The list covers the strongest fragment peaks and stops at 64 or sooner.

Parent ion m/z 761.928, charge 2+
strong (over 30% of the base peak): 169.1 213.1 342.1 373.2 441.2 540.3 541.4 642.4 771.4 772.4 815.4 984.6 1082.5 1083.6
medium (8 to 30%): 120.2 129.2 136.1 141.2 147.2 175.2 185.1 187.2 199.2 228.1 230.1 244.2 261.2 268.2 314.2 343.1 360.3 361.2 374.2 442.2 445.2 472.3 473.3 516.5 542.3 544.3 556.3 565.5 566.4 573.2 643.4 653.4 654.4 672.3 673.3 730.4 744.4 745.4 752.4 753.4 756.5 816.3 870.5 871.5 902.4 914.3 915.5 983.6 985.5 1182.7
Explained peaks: 175.2 is y1; 185.1 is a2; 213.1 is b2; 314.2 is a3; 342.1 is b3; 373.2 is y3; 374.2 is y3 isotope; 441.2 is b4; 442.2 is b4 isotope; 472.3 is y4; 540.3 is b5; 642.4 is y6; 653.4 is b6; 752.4 is b7; 771.4 is y7; 870.5 is y8; 983.6 is y9; 1082.5 is y10
Sequences that fit:
  [Delta:H(2)C(2)]-DAEVVLVEGLVPTR 0.90
Modified residues: an acetaldehyde adduct on the N-terminus; Calculated monoisotopic mass: 1521.8403 Da; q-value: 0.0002; Precursor neutral mass: 1521.841 Da; Order not shown by the fragments: D1-A2, G9-L10, P12-T13

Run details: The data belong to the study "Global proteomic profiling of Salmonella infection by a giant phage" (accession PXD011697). The biological material was derived from Salmonella phage SPN3US. Sample conditions: material: cells; medium: M9CA medium with glucose. Digested with trypsin. Spectrometer: Orbitrap Fusion Lumos. Fragments were measured at unit resolution, so match them within 0.5 m/z.